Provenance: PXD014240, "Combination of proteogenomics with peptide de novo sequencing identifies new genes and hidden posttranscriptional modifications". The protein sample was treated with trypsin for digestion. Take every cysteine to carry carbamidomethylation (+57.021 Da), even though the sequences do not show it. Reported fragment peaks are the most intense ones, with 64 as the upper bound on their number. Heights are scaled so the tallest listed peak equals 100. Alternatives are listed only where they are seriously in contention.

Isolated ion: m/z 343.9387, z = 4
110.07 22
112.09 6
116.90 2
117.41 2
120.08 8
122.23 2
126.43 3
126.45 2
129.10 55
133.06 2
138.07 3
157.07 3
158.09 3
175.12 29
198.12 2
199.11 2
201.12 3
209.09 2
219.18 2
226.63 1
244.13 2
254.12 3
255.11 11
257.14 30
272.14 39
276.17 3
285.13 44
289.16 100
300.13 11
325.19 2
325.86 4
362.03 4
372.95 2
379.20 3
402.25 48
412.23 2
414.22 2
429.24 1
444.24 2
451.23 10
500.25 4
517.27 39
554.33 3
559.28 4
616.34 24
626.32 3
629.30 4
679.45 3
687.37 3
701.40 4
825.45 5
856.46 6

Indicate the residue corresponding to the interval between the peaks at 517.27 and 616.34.
Taking the difference yields 99.07, in agreement with valine (V), residue mass 99.07.

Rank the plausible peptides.
HFKTDKVDINR
Match confidence: 99%

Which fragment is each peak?
m/z 175.12: y1
m/z 289.16: y2
m/z 402.25: y3
m/z 517.27: y4
m/z 616.34: y5
m/z 285.13: b2
m/z 629.30: b5
m/z 379.20: b6(2+)
m/z 856.46: b7
m/z 158.09: y1-NH3
m/z 272.14: y2-NH3
m/z 500.25: y4-NH3
m/z 257.14: a2
m/z 244.13: int. DK
m/z 276.17: int. FK
m/z 444.24: int. TDKV
m/z 112.09: immonium R-NH3
m/z 120.08: immonium F

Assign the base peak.
Ion: y2. m/z: 289.16. Corresponds to the last 2 residues (NR), charge 1+.